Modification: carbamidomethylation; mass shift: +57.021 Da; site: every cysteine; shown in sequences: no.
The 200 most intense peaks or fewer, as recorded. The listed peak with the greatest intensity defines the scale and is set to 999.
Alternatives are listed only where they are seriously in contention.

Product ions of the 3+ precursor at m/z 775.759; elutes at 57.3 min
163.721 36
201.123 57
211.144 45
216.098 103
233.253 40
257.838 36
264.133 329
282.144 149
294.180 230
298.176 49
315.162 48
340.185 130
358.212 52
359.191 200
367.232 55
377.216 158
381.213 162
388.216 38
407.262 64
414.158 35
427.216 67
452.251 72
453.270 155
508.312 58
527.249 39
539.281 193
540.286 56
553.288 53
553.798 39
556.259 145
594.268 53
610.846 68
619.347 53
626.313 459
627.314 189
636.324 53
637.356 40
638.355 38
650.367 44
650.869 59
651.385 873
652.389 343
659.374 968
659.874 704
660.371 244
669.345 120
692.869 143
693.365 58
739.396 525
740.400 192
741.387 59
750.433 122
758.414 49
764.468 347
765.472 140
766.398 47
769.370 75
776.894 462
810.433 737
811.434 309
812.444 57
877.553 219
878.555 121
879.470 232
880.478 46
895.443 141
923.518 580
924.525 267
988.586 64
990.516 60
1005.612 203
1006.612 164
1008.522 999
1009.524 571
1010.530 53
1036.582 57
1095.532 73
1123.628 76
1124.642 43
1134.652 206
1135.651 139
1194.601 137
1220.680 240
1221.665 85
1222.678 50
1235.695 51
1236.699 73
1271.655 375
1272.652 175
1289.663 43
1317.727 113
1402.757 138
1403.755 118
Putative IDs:
  IPLEPSLEEPPSILALSSASFK 98%
Modified residues: none | Share of listed intensity explained: 63% | Backbone bonds with an ion: 16 of 21 | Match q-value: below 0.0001
Peak assignments:
- internal SL, 201.123
- b2, 211.144
- internal PPS-H2O, 264.133
- internal PPS, 282.144
- y2, 294.180
- internal PSL, 298.176
- internal PLE, 340.185
- internal ALSS, 359.191
- y3, 381.213
- internal LEPS, 427.216
- y4, 452.251
- b4, 453.270
- internal PPSIL, 508.312
- y5, 539.281
- y5 13C, 540.286
- internal PSLEE, 556.259
- y12++, 610.846
- b6-H2O, 619.347
- y6, 626.313
- y6 13C, 627.314
- b6, 637.356
- y13-H2O++, 650.367
- y13-H2O++ 13C, 650.869
- y13++, 659.374
- y13++ 13C, 659.874
- y13++ 13C2, 660.371
- y7, 739.396
- y7 13C, 740.400
- b7, 750.433
- y8, 810.433
- y8 13C, 811.434
- y8 13C2, 812.444
- y9, 923.518
- y9 13C, 924.525
- b9-H2O, 990.516
- b9, 1008.522
- b9 13C, 1009.524
- b9 13C2, 1010.530
- y11, 1123.628
- y12, 1220.680
- b12-H2O, 1271.655
- b12-H2O 13C, 1272.652
- b12, 1289.663
- y13, 1317.727

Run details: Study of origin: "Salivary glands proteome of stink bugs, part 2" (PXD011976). Organism of origin: Nezara viridula. Sample conditions: material: salivary glands; sex and stage: mature female; extract: soluble protein extract, trypsin digest. Digest: trypsin. The instrument in this experiment was Q Exactive Plus.